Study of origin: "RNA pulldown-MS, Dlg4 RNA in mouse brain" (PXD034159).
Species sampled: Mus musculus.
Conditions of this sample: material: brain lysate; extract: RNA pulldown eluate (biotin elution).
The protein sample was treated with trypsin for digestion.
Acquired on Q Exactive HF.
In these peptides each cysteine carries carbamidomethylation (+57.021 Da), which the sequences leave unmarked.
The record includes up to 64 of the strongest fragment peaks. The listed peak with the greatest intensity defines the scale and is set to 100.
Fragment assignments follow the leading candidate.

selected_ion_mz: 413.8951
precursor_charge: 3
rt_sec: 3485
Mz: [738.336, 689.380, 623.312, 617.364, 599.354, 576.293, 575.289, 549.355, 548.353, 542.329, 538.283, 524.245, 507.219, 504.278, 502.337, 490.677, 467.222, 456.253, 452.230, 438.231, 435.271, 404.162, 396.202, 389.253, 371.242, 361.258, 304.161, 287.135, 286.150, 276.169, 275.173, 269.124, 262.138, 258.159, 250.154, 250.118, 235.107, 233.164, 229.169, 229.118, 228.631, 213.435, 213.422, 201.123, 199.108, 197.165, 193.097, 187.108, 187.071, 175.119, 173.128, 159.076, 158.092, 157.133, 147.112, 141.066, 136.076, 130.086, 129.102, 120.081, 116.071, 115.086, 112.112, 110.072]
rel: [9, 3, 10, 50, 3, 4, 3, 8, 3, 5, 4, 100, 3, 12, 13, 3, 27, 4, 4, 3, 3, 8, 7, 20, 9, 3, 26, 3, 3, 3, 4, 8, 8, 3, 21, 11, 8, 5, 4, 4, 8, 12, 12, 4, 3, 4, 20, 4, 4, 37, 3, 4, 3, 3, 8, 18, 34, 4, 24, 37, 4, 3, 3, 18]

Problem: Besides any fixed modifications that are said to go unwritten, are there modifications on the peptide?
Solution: Nope.

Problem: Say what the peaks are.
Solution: 120.081 = F immonium, 136.076 = Y immonium, 158.092 = y1-NH3, 175.119 = y1, 201.123 = int(ID-CO), 229.118 = int(ID), 258.159 = b2-H2O, 276.169 = b2, 286.150 = y2-H2O, 287.135 = y2-NH3, 304.161 = y2, 361.258 = a3, 371.242 = b3-H2O, 389.253 = b3, 467.222 = y3, 502.337 = b4, 507.219 = y4-NH3, 524.245 = y4, 599.354 = b5-H2O, 617.364 = b5, 623.312 = y5, 738.336 = y6

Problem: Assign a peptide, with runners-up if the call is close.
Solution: KFIIDVGYER - 99%

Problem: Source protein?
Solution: Actin-related protein 3B (Actr3b, Q641P0), residues 266 to 275.

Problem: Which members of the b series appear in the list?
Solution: b2, b3, b4 and b5.